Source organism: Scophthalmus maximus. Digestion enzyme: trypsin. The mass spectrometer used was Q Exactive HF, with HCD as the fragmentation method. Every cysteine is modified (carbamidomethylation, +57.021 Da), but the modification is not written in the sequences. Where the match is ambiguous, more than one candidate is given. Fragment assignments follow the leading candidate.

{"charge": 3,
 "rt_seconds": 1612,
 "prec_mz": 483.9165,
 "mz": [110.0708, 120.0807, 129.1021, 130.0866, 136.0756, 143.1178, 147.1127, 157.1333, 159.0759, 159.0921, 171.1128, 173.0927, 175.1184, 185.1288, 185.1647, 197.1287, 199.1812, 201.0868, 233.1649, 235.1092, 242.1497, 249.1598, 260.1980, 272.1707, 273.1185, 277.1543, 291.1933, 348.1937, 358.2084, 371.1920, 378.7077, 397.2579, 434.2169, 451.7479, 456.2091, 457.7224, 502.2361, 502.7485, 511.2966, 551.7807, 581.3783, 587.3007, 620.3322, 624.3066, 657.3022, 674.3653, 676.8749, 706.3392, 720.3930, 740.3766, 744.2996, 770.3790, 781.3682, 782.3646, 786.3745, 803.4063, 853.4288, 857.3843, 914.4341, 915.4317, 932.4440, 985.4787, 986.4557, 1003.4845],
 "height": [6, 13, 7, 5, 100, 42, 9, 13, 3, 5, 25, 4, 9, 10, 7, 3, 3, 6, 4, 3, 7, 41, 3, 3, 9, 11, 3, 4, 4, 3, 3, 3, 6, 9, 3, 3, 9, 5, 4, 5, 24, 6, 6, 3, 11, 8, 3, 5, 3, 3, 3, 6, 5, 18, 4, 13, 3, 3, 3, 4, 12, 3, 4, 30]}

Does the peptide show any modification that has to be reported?
Modifications to report: none.

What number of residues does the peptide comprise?
Residues: 12.

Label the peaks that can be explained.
{"y1 +K": 147.1127, "y2 +L": 260.1980, "y3 +H": 397.2579, "y4 +N": 511.2966, "y5 +Y": 674.3653, "y6 +E": 803.4063, "y7 +E": 932.4440, "y8 +A": 1003.4845, "y8++": 502.2361, "y9++ +V": 551.7807, "y10++ +A": 587.3007, "b2 +YL": 277.1543, "b3 +A": 348.1937, "y1-H2O": 129.1021, "y1-NH3": 130.0866, "y6-NH3": 786.3745, "y7-H2O": 914.4341, "y7-NH3": 915.4317, "y7-H2O++": 457.7224, "y8-H2O": 985.4787, "y8-NH3": 986.4557, "a2": 249.1598, "int(AV-CO)": 143.1178, "int(LA-CO)": 157.1333, "int(AV)": 171.1128, "int(AE-CO)": 173.0927, "int(LA)": 185.1288, "int(AE)": 201.0868, "int(AVA)": 242.1497, "int(AVAE)": 371.1920, "immonium H": 110.0708, "immonium Y": 136.0756}

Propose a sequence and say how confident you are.
#1 YLAVAEEYNHLK: 0.99

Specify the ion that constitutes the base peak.
m/z: 136.0756 | Ion: immonium Y | Description: the immonium ion of tyrosine